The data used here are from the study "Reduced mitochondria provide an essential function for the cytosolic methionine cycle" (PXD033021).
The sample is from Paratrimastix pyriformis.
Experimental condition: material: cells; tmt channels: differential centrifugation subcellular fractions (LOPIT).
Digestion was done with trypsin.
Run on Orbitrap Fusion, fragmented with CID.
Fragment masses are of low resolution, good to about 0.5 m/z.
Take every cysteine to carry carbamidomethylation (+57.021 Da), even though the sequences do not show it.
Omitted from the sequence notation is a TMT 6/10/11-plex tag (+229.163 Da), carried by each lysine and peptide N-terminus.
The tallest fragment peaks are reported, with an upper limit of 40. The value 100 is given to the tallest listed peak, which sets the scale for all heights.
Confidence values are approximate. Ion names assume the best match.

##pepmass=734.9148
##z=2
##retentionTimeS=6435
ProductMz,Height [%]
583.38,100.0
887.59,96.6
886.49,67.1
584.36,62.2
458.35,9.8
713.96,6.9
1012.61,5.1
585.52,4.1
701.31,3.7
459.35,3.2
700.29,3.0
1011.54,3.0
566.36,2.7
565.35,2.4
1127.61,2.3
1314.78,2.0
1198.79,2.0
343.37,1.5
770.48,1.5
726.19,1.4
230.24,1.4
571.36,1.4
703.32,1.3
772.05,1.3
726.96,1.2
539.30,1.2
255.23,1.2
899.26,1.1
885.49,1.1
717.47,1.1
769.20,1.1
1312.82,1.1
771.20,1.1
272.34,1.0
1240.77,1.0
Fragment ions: y5 (583.38), y9 (1011.54), b2 +LD (458.35), b3 +L (571.36), b4 +E (700.29), b6 +AD (886.49), y5-H2O (565.35), y5-NH3 (566.36), b2 isotope (459.35)
Candidate: LDLEADPTLPR, secure
Modifications: only the fixed ones | Bonds covered: 4 of 10 | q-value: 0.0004 | Protein: Uncharacterized protein (PAPYR_7248, A0ABQ8UJ65) | Protein positions: 420-430 | Organism: Paratrimastix pyriformis | Neutral mass: 1467.815 Da